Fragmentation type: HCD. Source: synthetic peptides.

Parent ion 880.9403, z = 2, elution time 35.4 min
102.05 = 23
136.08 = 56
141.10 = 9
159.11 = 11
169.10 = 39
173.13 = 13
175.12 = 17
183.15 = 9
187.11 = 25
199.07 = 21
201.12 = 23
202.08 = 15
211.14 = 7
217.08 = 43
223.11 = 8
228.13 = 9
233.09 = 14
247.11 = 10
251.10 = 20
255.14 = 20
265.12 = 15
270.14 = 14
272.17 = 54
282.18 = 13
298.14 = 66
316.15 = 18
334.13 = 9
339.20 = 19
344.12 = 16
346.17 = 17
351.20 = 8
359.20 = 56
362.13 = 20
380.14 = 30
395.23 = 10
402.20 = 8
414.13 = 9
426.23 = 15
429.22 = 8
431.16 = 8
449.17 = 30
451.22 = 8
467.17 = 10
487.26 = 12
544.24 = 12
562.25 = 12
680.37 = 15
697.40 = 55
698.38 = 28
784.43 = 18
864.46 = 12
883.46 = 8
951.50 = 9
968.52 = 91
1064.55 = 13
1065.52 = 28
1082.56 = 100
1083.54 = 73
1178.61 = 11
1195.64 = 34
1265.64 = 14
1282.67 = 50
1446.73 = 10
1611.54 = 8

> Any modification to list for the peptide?
The answer is no.

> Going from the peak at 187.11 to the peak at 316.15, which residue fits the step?
Gap 129.04: glutamate (E), residue mass 129.04.

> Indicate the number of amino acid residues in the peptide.
Its length is 16 residues.

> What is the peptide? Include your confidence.
1. VSEYSLNSPSPLQSPR (99%)

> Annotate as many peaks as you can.
175.12 = y_1 | 272.17 = y_2 | 359.20 = y_3 | 487.26 = y_4 | 697.40 = y_6 | 784.43 = y_7 | 968.52 = y_9 | 1082.56 = y_10 | 1195.64 = y_11 | 1282.67 = y_12 | 187.11 = b_2 | 316.15 = b_3 | 255.14 = y_2-NH3 | 680.37 = y_6-NH3 | 864.46 = y_8-NH3 | 951.50 = y_9-NH3 | 1064.55 = y_10-H2O | 1065.52 = y_10-NH3 | 1178.61 = y_11-NH3 | 1265.64 = y_12-NH3 | 169.10 = b_2-H2O | 298.14 = b_3-H2O | 159.11 = a_2 | 173.13 = internal SL-CO | 183.15 = internal PL-CO | 199.07 = internal SE-H2O | 201.12 = internal SL | 202.08 = internal NS | 211.14 = internal PL | 217.08 = internal SE | 223.11 = internal YS-CO | 228.13 = internal LN | 233.09 = internal YS-H2O | 251.10 = internal YS | 339.20 = internal PLQ | 395.23 = internal PSPL | 402.20 = internal SLNS | 426.23 = internal SPLQ | 467.17 = internal SEYS | 102.05 = imm. E | 136.08 = imm. Y

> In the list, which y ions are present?
y1, y2, y3, y4, y6, y7, y9, y10, y11 and y12.

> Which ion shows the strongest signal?
The peak at m/z 1082.56 comes from y_10, that is, the last 10 residues (NSPSPLQSPR), charge 1+.

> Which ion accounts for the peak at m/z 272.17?
The identity of the m/z 272.17 peak is y_2: the last 2 residues (PR), charge 1+.

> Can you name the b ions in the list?
b2 and b3.